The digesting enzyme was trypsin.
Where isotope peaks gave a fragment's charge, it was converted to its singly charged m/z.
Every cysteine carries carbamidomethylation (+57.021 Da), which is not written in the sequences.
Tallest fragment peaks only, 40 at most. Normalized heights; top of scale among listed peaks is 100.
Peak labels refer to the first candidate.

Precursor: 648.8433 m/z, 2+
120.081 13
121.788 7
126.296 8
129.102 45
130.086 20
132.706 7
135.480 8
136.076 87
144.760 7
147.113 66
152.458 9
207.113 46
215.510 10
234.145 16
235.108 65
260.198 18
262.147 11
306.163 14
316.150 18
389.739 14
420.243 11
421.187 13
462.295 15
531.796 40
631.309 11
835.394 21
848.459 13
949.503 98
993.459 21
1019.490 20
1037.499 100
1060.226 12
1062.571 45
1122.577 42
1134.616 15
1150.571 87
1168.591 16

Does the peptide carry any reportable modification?
No.

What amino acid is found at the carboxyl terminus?
K = lysine.

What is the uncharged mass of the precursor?
With 1.00728 as the proton mass, (m/z − 1.00728) × 2 = 1295.672 Da.

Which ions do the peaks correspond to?
y1-H2O+ 129.102; y1-NH3+ 130.086; immonium Y 136.076; y1+ 147.113; a2+ 207.113; b2+ 235.108; y2+ 260.198; y4+ 462.295; y9++ 531.796; b7+ 835.394; y7+ 848.459; y8+ 949.503; b9-H2O+ 1019.490; b9+ 1037.499; y9+ 1062.571; a10+ 1122.577; b10+ 1150.571

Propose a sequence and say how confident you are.
YAITDRDTTLK
Probability correct: 0.99
Also possible: none in contention

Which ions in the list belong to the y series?
y1, y2, y4, y7, y8 and y9.

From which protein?
Structural maintenance of chromosomes protein (LOC118268960, A0A2H1WK95, Spodoptera frugiperda), residues 721 to 731; it is shared, with other genes numbering 1.

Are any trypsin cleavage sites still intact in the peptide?
The missed-cleavage count is 1, with no cut after R6.